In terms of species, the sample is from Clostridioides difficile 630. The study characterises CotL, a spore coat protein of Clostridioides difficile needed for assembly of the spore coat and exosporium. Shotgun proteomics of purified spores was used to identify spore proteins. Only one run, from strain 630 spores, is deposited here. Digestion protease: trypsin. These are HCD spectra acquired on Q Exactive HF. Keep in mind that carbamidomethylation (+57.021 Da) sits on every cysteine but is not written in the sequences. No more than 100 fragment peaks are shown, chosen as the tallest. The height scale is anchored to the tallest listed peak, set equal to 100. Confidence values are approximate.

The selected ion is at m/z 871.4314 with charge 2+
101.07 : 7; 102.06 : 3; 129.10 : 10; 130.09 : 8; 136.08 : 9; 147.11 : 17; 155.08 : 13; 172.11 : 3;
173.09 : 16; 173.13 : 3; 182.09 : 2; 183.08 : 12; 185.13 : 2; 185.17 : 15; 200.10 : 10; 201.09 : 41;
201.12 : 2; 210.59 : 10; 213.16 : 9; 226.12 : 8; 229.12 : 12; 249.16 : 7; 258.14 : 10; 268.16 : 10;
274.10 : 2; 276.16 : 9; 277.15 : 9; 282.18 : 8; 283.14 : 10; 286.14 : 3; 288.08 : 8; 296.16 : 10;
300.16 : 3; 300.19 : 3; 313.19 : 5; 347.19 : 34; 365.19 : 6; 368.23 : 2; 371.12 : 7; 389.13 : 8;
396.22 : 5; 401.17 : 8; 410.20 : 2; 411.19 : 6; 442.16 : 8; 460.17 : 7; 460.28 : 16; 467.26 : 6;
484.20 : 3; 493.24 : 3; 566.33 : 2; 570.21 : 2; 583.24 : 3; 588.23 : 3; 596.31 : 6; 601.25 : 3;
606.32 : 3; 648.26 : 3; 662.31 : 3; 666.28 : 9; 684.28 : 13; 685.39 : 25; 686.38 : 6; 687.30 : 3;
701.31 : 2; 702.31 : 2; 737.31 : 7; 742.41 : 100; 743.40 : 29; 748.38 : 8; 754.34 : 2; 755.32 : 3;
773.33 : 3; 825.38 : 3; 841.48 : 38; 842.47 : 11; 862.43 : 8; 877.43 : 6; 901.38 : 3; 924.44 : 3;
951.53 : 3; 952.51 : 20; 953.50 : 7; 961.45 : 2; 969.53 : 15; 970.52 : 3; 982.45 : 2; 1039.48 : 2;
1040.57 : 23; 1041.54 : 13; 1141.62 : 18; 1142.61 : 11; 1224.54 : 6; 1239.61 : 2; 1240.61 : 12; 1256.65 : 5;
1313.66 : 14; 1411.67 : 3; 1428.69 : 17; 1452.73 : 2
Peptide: Q[+0.9840]AIDGDTAQVGPQIAEK (prob. 90%); or QAIDGDTAQVGPQIAEK with an M+1 precursor (prob. 5%)
Either deamidation, or the instrument picked a heavier isotope.
Elemental formula: C73H120N20O29; Theoretical neutral mass: 1740.8530 Da; Mass error: -2.7 ppm; Matched intensity: 68%; Bond coverage: 14 of 16; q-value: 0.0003; From protein: Electron transfer flavoprotein small subunit (etfB1, Q188I4); Position in protein: 120-136; Species: Clostridioides difficile; Order not shown by the fragments: Q1-A2, P12-Q13
Annotation, assuming the first: immonium Q = 101.07 | a1 = 102.06 | y1-H2O = 129.10 | y1-NH3 = 130.09 | y1 = 147.11 | GP internal = 155.08 | AQ-CO internal = 172.11 | a2 = 173.09 | b2-H2O = 183.08 | AI internal = 185.13 | AQ internal = 200.10 | b2 = 201.09 | ID-CO internal = 201.12 | PQ internal = 226.12 | ID internal = 229.12 | y2-H2O = 258.14 | GDT internal = 274.10 | y2 = 276.16 | GPQ internal = 283.14 | IDG internal = 286.14 | DGD internal = 288.08 | b3-H2O = 296.16 | AID internal = 300.16 | QIA internal = 313.19 | y3 = 347.19 | DGDT internal = 389.13 | GPQI internal = 396.22 | IDGD internal = 401.17 | b4-H2O = 411.19 | y4 = 460.28 | b6-H2O = 583.24 | b6 = 601.25 | b7-H2O = 684.28 | y6 = 685.39 | y7 = 742.41 | b8-H2O = 755.32 | b8 = 773.33 | y8 = 841.48 | precursor-H2O^2+ = 862.43 | b9 = 901.38 | y9-H2O = 951.53 | y9-NH3 = 952.51 | y9 = 969.53 | b10-H2O = 982.45 | b11-H2O = 1039.48 | y10 = 1040.57 | y11 = 1141.62 | y12-NH3 = 1239.61 | y12 = 1256.65 | y13 = 1313.66 | y14-NH3 = 1411.67 | y14 = 1428.69